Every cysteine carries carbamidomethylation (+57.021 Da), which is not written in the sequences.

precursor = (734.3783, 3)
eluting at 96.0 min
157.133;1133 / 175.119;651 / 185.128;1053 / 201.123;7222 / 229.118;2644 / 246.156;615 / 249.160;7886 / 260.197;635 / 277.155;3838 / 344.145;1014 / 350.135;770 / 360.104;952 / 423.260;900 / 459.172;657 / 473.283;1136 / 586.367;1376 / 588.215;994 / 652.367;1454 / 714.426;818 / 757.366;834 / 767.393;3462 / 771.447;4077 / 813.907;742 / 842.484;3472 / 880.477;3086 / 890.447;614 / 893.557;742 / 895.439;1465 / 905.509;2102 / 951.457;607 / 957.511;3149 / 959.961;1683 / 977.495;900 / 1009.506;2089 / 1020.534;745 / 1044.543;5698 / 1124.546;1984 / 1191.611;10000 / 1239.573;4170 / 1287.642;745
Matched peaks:
m/z 890.447: y8
m/z 1287.642: y12
Candidate peptides:
* GVVVDTTLEPATQEEIDGTVK [0.60]

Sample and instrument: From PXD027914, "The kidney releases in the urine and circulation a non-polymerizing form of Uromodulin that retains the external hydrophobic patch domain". Sample details: organism: Homo sapiens; method: Orbitrap Fusion Lumos, trypsin digest, EThcD. The peptides come from proteins digested with trypsin. Ion dissociation was performed by HCD.